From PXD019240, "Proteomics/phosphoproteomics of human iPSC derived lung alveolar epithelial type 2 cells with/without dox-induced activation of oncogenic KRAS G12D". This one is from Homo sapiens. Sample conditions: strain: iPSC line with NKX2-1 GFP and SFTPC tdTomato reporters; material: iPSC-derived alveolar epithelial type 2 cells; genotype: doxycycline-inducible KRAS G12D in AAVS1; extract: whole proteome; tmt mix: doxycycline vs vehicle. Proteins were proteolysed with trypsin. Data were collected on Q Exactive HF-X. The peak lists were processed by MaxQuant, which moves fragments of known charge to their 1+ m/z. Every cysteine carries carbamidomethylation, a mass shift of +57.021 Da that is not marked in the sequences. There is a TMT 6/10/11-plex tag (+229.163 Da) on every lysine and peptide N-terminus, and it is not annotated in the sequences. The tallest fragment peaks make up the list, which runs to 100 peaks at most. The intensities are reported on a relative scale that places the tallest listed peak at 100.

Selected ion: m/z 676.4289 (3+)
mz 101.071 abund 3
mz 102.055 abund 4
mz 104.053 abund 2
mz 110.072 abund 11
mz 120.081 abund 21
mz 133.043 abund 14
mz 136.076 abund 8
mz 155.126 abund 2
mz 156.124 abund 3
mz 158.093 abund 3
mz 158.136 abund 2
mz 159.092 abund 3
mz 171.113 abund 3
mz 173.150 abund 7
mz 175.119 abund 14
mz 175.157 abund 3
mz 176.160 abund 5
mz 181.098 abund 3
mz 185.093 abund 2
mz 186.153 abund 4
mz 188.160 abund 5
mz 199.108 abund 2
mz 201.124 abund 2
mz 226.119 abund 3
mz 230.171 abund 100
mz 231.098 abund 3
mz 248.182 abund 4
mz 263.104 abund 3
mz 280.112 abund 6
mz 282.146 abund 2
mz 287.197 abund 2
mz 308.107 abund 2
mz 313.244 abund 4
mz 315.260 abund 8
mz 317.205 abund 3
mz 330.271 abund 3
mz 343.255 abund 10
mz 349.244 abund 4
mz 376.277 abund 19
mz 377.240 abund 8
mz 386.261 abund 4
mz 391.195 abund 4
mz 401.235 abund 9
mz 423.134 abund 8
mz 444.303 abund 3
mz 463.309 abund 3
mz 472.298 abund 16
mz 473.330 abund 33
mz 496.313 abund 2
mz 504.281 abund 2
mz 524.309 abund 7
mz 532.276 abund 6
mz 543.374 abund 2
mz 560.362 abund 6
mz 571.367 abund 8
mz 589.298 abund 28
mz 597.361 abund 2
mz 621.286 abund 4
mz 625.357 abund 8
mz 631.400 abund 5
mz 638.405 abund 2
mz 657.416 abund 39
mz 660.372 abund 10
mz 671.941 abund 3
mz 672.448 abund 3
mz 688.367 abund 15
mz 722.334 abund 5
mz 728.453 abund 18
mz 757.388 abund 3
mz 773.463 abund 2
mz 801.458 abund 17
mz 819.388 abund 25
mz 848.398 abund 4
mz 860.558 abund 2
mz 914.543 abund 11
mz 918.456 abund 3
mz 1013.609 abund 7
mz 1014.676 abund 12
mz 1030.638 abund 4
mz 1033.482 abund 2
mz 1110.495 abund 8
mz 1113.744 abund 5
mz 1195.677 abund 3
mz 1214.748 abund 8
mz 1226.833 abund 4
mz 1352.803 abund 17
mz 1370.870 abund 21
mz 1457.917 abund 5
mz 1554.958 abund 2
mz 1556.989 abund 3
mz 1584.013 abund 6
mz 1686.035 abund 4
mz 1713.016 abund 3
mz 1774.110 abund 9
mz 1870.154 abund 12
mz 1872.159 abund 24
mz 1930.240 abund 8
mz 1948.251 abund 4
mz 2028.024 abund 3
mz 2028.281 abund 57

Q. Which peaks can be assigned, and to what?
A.
y1: 376.277
y2: 473.330
y3: 560.362
y4: 657.416
y5: 1014.676
y6: 1113.744
y7: 1226.833
b1: 343.255
b2: 472.298
b3: 571.367
b5: 801.458
b6: 914.543
b7: 1013.609
b8: 1370.870
b10: 1554.958
a1: 315.260
a2: 444.303
a3: 543.374
a5: 773.463
PSP internal: 282.146
imm. E: 102.055
whole tag: 230.171

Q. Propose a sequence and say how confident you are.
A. LEVTEIVKPSPK 0.99

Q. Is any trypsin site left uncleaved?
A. No missed sites.

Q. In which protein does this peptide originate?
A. E3 ubiquitin-protein ligase RBBP6 (RBBP6, Q7Z6E9), residues 1170 to 1181.

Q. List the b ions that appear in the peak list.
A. b1, b2, b3, b5, b6, b7, b8 and b10.